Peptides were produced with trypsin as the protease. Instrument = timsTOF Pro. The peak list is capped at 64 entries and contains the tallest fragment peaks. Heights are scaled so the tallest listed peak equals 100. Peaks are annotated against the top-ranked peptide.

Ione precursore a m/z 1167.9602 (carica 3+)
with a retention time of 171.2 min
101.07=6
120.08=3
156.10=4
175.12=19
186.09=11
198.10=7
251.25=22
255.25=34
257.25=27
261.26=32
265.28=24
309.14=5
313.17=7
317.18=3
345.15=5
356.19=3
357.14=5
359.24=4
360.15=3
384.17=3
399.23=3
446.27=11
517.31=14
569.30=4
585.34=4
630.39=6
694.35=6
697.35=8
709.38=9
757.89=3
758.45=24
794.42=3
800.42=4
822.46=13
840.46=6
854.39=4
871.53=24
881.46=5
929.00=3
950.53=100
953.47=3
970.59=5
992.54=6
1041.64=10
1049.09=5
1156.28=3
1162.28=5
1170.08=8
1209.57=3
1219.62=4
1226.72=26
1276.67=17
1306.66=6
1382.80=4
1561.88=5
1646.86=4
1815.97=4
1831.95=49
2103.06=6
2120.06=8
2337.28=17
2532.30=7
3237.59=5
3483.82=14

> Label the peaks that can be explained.
175.12 [y1]; 359.24 [y3]; 446.27 [y4]; 517.31 [y5]; 630.39 [y6]; 758.45 [y7]; 871.53 [y8]; 970.59 [y9]; 1041.64 [y10]; 585.34 [y11 2+]; 1226.72 [y12]; 1382.80 [y14]; 992.54 [y20 2+]; 1049.09 [y21 2+]; 1276.67 [y26 2+]; 709.38 [b3]; 822.46 [b4]; 950.53 [b5]; 1219.62 [b8]; 1306.66 [b9]; 1646.86 [b12]; 1831.95 [b14]; 2120.06 [b17]; 2532.30 [b22]; 2103.06 [b17-NH3]; 1162.28 [precursor-NH3 3+]; 357.14 [internal PGDS]; 101.07 [imm(Q)]; 120.08 [imm(F)]

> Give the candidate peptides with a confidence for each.
(+304.21)-FEQLQPGDSVIQNASNSGVGQAVIQIASALR
Match probability: 99%

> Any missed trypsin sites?
It has none.

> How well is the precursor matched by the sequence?
theoretical_mz=1167.9589; error=+1.1 ppm.

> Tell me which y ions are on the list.
y1, y3, y4, y5, y6, y7, y8, y9, y10, y11, y12, y14, y20, y21 and y26.

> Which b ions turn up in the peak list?
b3, b4, b5, b8, b9, b12, b14, b17 and b22.